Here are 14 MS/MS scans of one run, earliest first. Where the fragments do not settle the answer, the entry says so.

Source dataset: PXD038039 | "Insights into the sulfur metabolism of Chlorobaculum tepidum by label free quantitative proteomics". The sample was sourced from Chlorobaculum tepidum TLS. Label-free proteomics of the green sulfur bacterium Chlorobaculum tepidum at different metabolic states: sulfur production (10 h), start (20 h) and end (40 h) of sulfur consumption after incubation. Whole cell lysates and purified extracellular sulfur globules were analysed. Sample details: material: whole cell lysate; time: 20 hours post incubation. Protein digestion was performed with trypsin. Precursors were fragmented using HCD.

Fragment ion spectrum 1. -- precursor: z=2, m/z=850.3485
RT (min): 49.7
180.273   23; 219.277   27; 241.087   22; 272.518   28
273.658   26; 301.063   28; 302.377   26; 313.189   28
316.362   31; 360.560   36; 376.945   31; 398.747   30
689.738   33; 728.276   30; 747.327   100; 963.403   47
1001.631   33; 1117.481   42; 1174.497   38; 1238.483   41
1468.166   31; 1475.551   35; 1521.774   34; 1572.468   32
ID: GM(ox)GSLGAM(ox)SEPEGSSDR
Reliability: possible
What each peak is:
- 747.327: y7
- 963.403: y9
- 1238.483: y12
- 1117.481: y11-CH4SO
- 1174.497: y12-CH4SO

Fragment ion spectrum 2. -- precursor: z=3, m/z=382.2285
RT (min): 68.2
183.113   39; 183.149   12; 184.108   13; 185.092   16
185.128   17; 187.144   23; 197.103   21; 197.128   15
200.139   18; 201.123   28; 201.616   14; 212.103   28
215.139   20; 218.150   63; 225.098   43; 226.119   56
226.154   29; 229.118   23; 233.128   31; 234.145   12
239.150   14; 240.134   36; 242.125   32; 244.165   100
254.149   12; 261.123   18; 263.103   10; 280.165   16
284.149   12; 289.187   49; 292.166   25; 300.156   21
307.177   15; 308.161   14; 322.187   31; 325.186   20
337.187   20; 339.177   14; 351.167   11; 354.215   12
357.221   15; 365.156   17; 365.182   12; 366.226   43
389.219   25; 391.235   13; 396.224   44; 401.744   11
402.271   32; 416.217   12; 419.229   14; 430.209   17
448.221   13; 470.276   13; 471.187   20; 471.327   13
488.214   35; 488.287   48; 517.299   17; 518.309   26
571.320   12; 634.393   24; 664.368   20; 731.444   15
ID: QTLAPYKVPK
Reliability: confident
What each peak is:
- 244.165: y2
- 471.327: y4
- 634.393: y5
- 731.444: y6
- 366.226: y6(2+)
- 401.744: y7(2+)
- 226.154: y2-H2O
- 212.103: b2-H2O
- 325.186: b3-H2O
- 396.224: b4-H2O

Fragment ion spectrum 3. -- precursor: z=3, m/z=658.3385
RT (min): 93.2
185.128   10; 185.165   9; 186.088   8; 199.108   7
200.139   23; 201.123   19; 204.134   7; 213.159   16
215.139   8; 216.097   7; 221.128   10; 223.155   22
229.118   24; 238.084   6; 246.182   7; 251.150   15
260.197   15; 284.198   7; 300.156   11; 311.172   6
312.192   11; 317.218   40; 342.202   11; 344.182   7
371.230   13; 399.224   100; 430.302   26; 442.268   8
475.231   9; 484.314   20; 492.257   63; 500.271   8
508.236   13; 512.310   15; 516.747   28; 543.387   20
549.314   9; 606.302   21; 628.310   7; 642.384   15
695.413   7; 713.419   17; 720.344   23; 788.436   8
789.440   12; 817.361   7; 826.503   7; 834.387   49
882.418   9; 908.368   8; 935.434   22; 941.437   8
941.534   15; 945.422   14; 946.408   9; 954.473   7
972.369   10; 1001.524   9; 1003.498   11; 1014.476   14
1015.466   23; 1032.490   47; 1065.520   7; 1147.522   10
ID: AKEITVALDPTNNNPGYR
Reliability: confident
What each peak is:
- 492.257: y4
- 606.302: y5
- 720.344: y6
- 834.387: y7
- 935.434: y8
- 1032.490: y9
- 516.747: y9(2+)
- 1147.522: y10
- 200.139: b2
- 442.268: b4
- 642.384: b6
- 713.419: b7
- 826.503: b8
- 941.534: b9
- 475.231: y4-NH3
- 817.361: y7-NH3
- 1014.476: y9-H2O
- 1015.466: y9-NH3
- 508.236: y9-NH3(2+)
- 311.172: b3-H2O
- 695.413: b7-H2O
- 185.128: internal AL
- 199.108: internal PT
- 201.123: internal TV
- 215.139: internal IT
- 216.097: internal TN
- 229.118: internal LD
- 284.198: internal VAL
- 300.156: internal ALD
- 344.182: internal EIT
- 371.230: internal KEI
- 399.224: internal VALD

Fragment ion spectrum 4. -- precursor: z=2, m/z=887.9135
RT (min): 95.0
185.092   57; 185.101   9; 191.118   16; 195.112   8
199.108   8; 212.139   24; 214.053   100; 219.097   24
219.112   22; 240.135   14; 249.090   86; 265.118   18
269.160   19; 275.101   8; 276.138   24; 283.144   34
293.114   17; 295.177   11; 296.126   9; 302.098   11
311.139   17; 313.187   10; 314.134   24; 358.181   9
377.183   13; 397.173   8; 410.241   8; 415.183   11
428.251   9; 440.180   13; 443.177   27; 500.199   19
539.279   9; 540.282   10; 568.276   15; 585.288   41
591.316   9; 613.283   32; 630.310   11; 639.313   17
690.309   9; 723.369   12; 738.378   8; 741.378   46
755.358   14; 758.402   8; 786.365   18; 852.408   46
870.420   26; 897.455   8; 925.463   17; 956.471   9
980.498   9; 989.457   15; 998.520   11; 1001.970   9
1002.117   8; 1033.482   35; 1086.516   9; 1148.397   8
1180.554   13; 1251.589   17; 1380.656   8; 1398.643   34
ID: TM(ox)KPTDEGLKEYFAE
Reliability: probable
What each peak is:
- 219.097: y2
- 786.365: y6
- 956.471: y8
- 1398.643: y12
- 249.090: b2
- 377.183: b3
- 690.309: b6
- 989.457: b9
- 755.358: y13-NH3(2+)
- 185.092: b2-CH4SO
- 313.187: b3-CH4SO
- 410.241: b4-CH4SO
- 925.463: b9-CH4SO

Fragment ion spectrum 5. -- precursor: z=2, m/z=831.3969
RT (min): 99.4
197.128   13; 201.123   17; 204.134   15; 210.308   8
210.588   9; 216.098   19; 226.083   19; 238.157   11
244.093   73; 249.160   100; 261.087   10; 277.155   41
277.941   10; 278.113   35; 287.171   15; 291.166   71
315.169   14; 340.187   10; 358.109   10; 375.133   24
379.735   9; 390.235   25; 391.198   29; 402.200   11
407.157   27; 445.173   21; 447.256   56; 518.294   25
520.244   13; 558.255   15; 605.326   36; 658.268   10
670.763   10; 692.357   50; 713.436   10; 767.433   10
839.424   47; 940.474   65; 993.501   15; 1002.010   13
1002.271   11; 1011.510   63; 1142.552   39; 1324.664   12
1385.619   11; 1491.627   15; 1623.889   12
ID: IYNEMATFSSAGVSGK
Reliability: confident
What each peak is:
- 204.134: y2
- 291.166: y3
- 390.235: y4
- 447.256: y5
- 518.294: y6
- 605.326: y7
- 692.357: y8
- 839.424: y9
- 940.474: y10
- 1011.510: y11
- 1142.552: y12
- 277.155: b2
- 391.198: b3
- 520.244: b4
- 993.501: y11-H2O
- 249.160: a2
- 216.098: internal SAG
- 226.083: internal NE-H2O
- 244.093: internal NE
- 278.113: internal YN
- 375.133: internal NEM
- 407.157: internal YNE

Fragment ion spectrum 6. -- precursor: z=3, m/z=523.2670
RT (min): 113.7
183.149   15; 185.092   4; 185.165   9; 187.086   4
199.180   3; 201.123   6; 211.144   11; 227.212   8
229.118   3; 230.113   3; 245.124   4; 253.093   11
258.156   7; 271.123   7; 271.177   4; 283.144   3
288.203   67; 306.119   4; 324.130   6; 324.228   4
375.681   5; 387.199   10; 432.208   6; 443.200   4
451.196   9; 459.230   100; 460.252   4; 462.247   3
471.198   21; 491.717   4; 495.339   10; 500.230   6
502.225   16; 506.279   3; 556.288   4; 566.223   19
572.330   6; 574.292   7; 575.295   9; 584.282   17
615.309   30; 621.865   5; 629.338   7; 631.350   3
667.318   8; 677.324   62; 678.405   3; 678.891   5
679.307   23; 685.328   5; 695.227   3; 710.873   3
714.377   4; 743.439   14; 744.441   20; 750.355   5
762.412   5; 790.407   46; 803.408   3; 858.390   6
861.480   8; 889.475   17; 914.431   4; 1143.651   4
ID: YREIDLVLDEM(ox)R
Reliability: probable
What each peak is:
- 451.196: y3
- 566.223: y4
- 679.307: y5
- 677.324: b5
- 790.407: b6
- 889.475: b7
- 258.156: y2-CH4SO
- 502.225: y4-CH4SO
- 714.377: y6-CH4SO
- 387.199: b6-NH3(2+)
- 615.309: b10-NH3(2+)
- 762.412: a6
- 861.480: a7

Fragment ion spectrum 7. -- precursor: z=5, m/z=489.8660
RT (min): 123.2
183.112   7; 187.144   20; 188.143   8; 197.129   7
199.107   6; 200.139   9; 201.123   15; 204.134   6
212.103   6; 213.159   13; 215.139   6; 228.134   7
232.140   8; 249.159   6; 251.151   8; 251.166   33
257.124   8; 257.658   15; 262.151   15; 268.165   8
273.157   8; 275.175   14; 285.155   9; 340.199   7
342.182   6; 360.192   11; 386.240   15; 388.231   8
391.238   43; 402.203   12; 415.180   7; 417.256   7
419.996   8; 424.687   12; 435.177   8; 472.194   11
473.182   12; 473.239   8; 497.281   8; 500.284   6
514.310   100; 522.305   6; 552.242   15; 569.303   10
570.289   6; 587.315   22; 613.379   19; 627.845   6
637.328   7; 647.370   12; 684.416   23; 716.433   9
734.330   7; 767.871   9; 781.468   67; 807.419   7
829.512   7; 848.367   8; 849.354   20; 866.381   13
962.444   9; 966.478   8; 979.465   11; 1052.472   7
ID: KSGINSVQWHLGEDIPAVPNKR
Reliability: probable
What each peak is:
- 417.256: y3
- 514.310: y4
- 257.658: y4(2+)
- 613.379: y5
- 684.416: y6
- 781.468: y7
- 391.238: y7(2+)
- 273.157: b3
- 386.240: b4
- 500.284: b5
- 587.315: b6
- 497.281: y4-NH3
- 199.107: b2-NH3
- 570.289: b6-NH3
- 285.155: b6-H2O(2+)
- 767.871: b14-NH3(2+)
- 197.129: internal VP
- 200.139: internal IN-CO
- 212.103: internal PN
- 228.134: internal IN
- 251.151: internal HL
- 268.165: internal PAV
- 340.199: internal PNK
- 415.180: internal LGED

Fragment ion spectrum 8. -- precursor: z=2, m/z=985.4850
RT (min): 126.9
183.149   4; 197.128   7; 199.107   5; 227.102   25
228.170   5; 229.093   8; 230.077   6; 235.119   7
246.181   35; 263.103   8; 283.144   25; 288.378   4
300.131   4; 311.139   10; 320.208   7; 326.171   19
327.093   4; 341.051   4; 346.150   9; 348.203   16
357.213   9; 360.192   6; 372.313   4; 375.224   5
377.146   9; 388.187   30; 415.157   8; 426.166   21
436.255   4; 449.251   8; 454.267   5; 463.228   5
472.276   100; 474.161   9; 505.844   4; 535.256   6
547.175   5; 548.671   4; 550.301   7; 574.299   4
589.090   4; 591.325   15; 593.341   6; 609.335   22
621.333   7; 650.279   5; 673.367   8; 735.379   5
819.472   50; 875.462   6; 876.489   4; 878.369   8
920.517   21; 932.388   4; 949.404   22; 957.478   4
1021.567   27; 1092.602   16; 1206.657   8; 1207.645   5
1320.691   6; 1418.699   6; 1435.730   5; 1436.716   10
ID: (pyro)-QIYFDNNATTPLHPEVK
Reliability: confident
What each peak is:
- 246.181: y2
- 375.224: y3
- 472.276: y4
- 609.335: y5
- 819.472: y7
- 920.517: y8
- 1021.567: y9
- 1092.602: y10
- 1206.657: y11
- 1320.691: y12
- 1435.730: y13
- 388.187: b3
- 535.256: b4
- 650.279: b5
- 878.369: b7
- 949.404: b8
- 228.170: y2-H2O
- 357.213: y3-H2O
- 454.267: y4-H2O
- 591.325: y5-H2O
- 1418.699: y13-NH3
- 197.128: a2
- 360.192: a3
- 199.107: internal TP
- 227.102: internal PE
- 229.093: internal NN
- 230.077: internal DN
- 235.119: internal HP
- 263.103: internal FD
- 283.144: internal YF-CO
- 300.131: internal NNA
- 311.139: internal YF
- 326.171: internal PEV
- 348.203: internal PLH
- 377.146: internal FDN
- 415.157: internal DNNA
- 426.166: internal YFD
- 449.251: internal TPLH
- 463.228: internal HPEV
- 574.299: internal PLHPE
- 673.367: internal PLHPEV

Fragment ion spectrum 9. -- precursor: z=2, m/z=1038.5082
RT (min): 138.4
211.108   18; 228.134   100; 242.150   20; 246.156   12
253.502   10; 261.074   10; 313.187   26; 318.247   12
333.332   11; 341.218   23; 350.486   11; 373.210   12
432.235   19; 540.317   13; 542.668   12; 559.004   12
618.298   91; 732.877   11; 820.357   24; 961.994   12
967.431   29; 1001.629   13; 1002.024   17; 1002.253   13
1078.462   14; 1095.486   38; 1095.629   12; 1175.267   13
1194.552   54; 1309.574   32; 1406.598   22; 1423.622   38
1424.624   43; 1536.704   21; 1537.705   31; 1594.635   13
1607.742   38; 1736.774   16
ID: VQLQALNDVQFSDGEWAR
Reliability: confident
What each peak is:
- 246.156: y2
- 432.235: y3
- 618.298: y5
- 820.357: y7
- 967.431: y8
- 1095.486: y9
- 1194.552: y10
- 1309.574: y11
- 1423.622: y12
- 1536.704: y13
- 1607.742: y14
- 228.134: b2
- 341.218: b3
- 540.317: b5
- 1078.462: y9-NH3
- 1406.598: y12-NH3
- 211.108: b2-NH3
- 242.150: internal QL
- 313.187: internal LQA
- 1424.624: y12 13C
- 1537.705: y13 13C

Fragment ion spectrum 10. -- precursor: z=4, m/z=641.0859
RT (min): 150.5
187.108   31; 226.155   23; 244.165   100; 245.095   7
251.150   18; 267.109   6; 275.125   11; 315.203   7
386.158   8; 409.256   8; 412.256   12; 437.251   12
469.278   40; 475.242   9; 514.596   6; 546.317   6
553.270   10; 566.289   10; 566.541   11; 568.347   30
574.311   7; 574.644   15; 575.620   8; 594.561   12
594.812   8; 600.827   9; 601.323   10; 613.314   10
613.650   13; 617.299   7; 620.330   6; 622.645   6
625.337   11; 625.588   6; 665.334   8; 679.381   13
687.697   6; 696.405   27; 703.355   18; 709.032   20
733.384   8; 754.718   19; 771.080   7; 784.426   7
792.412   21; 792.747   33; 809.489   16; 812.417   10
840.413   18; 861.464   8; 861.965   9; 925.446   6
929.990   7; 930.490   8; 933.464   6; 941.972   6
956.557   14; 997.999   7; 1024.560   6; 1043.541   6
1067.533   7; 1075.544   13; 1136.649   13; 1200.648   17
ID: SVLHHEHHQQKPM(ox)FLQVGPAPK
Reliability: confident
What each peak is:
- 244.165: y2
- 315.203: y3
- 412.256: y4
- 469.278: y5
- 568.347: y6
- 696.405: y7
- 809.489: y8
- 956.557: y9
- 1200.648: y11
- 600.827: y11(2+)
- 861.464: y15(2+)
- 574.644: y15(3+)
- 929.990: y16(2+)
- 620.330: y16(3+)
- 709.032: y18(3+)
- 754.718: y19(3+)
- 566.289: y19(4+)
- 792.412: y20(3+)
- 594.561: y20(4+)
- 187.108: b2
- 437.251: b4
- 574.311: b5
- 703.355: b6
- 840.413: b7
- 553.270: b9(2+)
- 617.299: b10(2+)
- 933.464: b15(2+)
- 622.645: b15(3+)
- 665.334: b16(3+)
- 1075.544: b18(2+)
- 226.155: y2-H2O
- 679.381: y7-NH3
- 1136.649: y11-CH4SO
- 784.426: y14-NH3(2+)
- 409.256: a4
- 546.317: a5
- 812.417: a7
- 245.095: internal PM(ox)
- 251.150: internal LH
- 267.109: internal HE
- 275.125: internal HH
- 566.541: y19(4+) 13C
- 594.812: y20(4+) 13C
- 792.747: y20(3+) 13C
- 861.965: y15(2+) 13C
- 930.490: y16(2+) 13C

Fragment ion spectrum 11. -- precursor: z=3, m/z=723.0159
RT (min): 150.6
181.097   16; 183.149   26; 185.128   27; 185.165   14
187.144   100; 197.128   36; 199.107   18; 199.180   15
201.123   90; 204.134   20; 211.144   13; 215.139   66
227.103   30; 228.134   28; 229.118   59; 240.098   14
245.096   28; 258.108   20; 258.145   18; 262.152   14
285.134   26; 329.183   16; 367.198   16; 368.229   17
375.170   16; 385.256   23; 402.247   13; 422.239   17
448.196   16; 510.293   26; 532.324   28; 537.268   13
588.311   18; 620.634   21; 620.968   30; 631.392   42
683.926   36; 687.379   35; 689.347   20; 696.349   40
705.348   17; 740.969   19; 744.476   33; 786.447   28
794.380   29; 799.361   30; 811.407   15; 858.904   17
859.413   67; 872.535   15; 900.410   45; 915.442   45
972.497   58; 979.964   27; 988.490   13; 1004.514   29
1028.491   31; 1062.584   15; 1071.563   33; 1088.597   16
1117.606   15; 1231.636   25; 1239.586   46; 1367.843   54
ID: (pyro)-QPVPM(ox)TFKPEITFDDFQK
Reliability: probable
What each peak is:
- 422.239: y3
- 537.268: y4
- 799.361: y6
- 900.410: y7
- 1239.586: y10
- 620.634: y15(3+)
- 258.145: y2-NH3
- 181.097: a2
- 620.968: y15(3+) 13C
Probable second peptide in the scan: FHYYEGYSM(ox)TQIVFPIR [z=3] - b2 285.134, y3 385.256, b3 448.196, y4 532.324, y5 631.392, y6 744.476, y7 872.535

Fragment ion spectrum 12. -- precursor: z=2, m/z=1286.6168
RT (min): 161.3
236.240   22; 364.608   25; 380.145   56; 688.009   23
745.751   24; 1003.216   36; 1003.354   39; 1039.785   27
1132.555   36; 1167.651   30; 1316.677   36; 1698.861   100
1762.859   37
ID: TYDIGIM(ox)PADVAINYGWSGPM(ox)LR
Reliability: possible
What each peak is:
- 1762.859: y16
- 380.145: b3
- 1132.555: y10-CH4SO
- 1316.677: y12-CH4SO
- 1698.861: y16-CH4SO

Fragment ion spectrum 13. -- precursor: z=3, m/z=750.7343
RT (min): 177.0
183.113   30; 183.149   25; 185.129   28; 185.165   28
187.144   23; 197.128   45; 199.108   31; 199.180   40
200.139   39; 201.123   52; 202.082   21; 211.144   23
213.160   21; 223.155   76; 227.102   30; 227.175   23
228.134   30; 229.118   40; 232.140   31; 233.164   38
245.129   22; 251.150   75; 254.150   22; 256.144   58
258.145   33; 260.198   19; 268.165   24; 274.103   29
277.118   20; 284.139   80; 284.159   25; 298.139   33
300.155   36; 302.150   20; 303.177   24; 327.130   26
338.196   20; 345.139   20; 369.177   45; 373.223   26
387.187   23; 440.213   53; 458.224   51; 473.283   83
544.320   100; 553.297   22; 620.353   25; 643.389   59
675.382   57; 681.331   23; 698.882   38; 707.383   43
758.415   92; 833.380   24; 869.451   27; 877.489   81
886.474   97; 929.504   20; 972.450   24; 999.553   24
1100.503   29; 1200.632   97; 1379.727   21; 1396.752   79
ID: LSADALPWPVSNLQDVAGLAGR
Reliability: confident
What each peak is:
- 232.140: y2
- 303.177: y3
- 473.283: y5
- 544.320: y6
- 643.389: y7
- 758.415: y8
- 886.474: y9
- 999.553: y10
- 1200.632: y12
- 1396.752: y14
- 698.882: y14(2+)
- 201.123: b2
- 387.187: b4
- 458.224: b5
- 869.451: y9-NH3
- 1379.727: y14-NH3
- 183.113: b2-H2O
- 254.150: b3-H2O
- 369.177: b4-H2O
- 440.213: b5-H2O
- 553.297: b6-H2O
- 183.149: internal LP-CO
- 185.129: internal AL
- 197.128: internal PV
- 200.139: internal NL-CO
- 202.082: internal SN
- 211.144: internal LP
- 228.134: internal NL
- 256.144: internal PW-CO
- 274.103: internal SAD
- 284.139: internal PW
- 284.159: internal PVS
- 300.155: internal DAL
- 345.139: internal SADA
- 681.331: internal PWPVSN

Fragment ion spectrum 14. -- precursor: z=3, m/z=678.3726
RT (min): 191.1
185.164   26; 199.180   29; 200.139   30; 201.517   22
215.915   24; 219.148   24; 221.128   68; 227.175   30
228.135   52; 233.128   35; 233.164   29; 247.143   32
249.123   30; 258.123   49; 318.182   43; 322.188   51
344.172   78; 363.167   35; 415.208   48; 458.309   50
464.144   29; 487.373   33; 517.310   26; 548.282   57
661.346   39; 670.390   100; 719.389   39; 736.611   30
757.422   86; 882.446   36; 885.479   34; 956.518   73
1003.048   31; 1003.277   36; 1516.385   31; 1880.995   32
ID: TFNIILDIFAQSPDLAVR
Reliability: probable
What each peak is:
- 458.309: y4
- 670.390: y6
- 757.422: y7
- 885.479: y8
- 956.518: y9
- 249.123: b2
- 363.167: b3
- 221.128: a2